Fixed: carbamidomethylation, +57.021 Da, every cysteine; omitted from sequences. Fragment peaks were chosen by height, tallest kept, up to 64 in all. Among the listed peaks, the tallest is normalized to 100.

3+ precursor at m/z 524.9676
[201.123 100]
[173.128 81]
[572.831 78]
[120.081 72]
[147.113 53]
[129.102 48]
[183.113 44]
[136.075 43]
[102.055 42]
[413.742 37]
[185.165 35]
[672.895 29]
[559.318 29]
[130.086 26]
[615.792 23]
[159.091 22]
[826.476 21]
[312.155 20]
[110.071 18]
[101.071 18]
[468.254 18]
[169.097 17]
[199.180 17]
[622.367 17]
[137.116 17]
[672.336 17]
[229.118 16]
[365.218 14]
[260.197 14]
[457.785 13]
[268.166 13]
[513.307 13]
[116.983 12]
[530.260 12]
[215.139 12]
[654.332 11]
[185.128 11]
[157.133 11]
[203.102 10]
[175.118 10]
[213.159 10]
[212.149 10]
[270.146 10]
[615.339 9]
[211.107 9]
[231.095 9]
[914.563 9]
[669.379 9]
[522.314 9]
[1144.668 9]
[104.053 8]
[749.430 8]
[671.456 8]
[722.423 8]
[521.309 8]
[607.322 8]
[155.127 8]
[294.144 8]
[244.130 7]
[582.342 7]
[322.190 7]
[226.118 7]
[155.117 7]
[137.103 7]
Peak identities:
y1 +K	147.113
y2 +I	260.197
y6	671.456
y8 +DK	914.563
y8++	457.785
y9++ +E	522.314
y10 +T	1144.668
y10++	572.831
y11++ +V	622.367
y12++ +T	672.895
y13++ +V	722.423
b2 +EV	229.118
y1-H2O	129.102
y1-NH3	130.086
y9-H2O++	513.307
b2-H2O	211.107
b3-H2O	312.155
a1	102.055
a2	201.123
Interpretation: EVTVTEDKINALIK
Estimated confidence: 0.99
Modifications: none; Monoisotopic mass: 1571.8770 Da; Error: +2.5 ppm; Explained intensity: 40%; Bond coverage: 9 of 13; Taxon: Homo sapiens; Neutral mass: 1571.881 Da

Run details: The sample is from Homo sapiens. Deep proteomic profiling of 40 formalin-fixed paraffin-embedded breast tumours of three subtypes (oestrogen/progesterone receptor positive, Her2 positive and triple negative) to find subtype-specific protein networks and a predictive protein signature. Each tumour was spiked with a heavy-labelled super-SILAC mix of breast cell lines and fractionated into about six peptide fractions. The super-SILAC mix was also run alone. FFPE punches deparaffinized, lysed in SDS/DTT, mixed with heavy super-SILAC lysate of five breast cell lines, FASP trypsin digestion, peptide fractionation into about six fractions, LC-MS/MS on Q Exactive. The fragments were produced by HCD.